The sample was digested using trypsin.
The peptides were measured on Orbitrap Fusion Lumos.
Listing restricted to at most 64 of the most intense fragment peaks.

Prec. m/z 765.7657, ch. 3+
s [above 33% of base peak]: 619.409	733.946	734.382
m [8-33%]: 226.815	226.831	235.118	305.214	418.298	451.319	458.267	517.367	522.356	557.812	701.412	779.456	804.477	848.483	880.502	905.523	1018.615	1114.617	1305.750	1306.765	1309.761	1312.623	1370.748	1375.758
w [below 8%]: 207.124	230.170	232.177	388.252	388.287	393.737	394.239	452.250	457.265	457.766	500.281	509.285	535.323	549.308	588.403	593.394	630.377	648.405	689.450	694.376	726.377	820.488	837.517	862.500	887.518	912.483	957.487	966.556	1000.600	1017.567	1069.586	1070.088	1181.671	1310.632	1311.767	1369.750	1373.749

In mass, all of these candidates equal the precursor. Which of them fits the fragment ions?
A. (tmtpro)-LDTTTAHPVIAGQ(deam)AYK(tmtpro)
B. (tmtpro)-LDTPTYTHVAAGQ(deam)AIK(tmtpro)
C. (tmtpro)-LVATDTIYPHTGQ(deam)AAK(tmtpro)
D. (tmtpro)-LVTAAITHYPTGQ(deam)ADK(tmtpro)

Option C, (tmtpro)-LVATDTIYPHTGQ(deam)AAK(tmtpro).

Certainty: very high, 98%
Explained peaks: tag ion = 305.21 | b1 = 418.30 | y1 = 451.32 | y7-H2O 2+ = 500.28 | y7 2+ = 509.29 | b2 = 517.37 | y2 = 522.36 | y8 2+ = 557.81 | b3 = 588.40 | y3 = 593.39 | b4 = 689.45 | y5 = 779.46 | b5 = 804.48 | y6-H2O = 862.50 | y6 = 880.50 | b6-H2O = 887.52 | b6 = 905.52 | b7-H2O = 1000.60 | y7 = 1017.57 | b7 = 1018.62 | y8 = 1114.62 | b8 = 1181.67